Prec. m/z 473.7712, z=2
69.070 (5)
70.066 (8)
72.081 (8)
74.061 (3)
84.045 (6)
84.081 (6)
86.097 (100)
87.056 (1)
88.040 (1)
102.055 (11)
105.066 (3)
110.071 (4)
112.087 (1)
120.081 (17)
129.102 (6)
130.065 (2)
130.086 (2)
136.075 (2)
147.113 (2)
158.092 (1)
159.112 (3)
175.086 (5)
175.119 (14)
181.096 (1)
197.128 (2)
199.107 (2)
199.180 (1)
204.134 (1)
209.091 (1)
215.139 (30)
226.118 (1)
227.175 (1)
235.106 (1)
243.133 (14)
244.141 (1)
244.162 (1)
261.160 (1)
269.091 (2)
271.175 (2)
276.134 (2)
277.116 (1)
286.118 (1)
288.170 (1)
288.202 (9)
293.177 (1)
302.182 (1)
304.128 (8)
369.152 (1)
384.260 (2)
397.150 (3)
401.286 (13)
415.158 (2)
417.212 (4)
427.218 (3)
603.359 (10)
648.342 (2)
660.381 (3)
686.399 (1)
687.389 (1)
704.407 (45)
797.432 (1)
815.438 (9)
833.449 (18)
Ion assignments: {"175.119": "y_1", "288.202": "y_2", "401.286": "y_3", "603.359": "y_4", "302.182": "y_4++", "704.407": "y_5", "833.449": "y_6", "243.133": "b_2", "158.092": "y_1-NH3", "271.175": "y_2-NH3", "384.260": "y_3-NH3", "686.399": "y_5-H2O", "815.438": "y_6-H2O", "215.139": "a_2", "199.180": "IL-CO internal", "227.175": "IL internal", "276.134": "TW(ox)-CO internal", "286.118": "TW(ox)-H2O internal", "304.128": "TW(ox) internal", "417.212": "TW(ox)I internal", "74.061": "immonium T", "84.045": "immonium E-H2O", "86.097": "immonium L/I", "102.055": "immonium E", "112.087": "immonium R-NH3"}
Match: IETW(ox)ILR
Estimated probability: 90%
Elemental formula: C44H71N11O12 | Mass error: -0.5 ppm | Intensity explained: 73% | Bond coverage: 6 of 6 | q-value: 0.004

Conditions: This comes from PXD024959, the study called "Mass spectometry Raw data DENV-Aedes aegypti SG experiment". Organisms in this study: Aedes aegypti and Dengue virus. Proteolysis: trypsin.